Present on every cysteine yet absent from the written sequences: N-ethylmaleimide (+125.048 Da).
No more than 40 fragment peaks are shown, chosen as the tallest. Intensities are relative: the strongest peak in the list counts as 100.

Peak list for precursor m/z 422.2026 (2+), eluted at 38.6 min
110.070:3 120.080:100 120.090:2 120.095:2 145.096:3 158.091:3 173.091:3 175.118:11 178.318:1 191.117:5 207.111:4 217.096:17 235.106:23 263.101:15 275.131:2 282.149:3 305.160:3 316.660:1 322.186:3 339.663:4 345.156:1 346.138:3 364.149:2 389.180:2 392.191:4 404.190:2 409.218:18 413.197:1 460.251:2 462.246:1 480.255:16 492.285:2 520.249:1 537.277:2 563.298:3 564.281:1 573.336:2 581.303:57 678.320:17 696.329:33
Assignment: FDTASFR (99%)
Modified residues: none | Monoisotopic mass: 842.3923 Da | Explained intensity: 85% | Order not shown by the fragments: none
Assignments:
175.118 → y1
322.186 → y2
409.218 → y3
480.255 → y4
581.303 → y5
696.329 → y6
263.101 → b2
364.149 → b3
158.091 → y1-NH3
305.160 → y2-NH3
392.191 → y3-NH3
462.246 → y4-H2O
564.281 → y5-NH3
282.149 → y5-H2O 2+
678.320 → y6-H2O
339.663 → y6-H2O 2+
346.138 → b3-H2O
235.106 → a2
413.197 → parent-H2O 2+
145.096 → int. TA-CO
173.091 → int. TA
120.080 → F immonium

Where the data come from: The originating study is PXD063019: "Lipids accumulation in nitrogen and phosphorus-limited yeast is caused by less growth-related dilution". Species listed for the study: Yarrowia lipolytica and Rhodotorula toruloides. The peptides result from digestion with trypsin. Peptides were fragmented with HCD.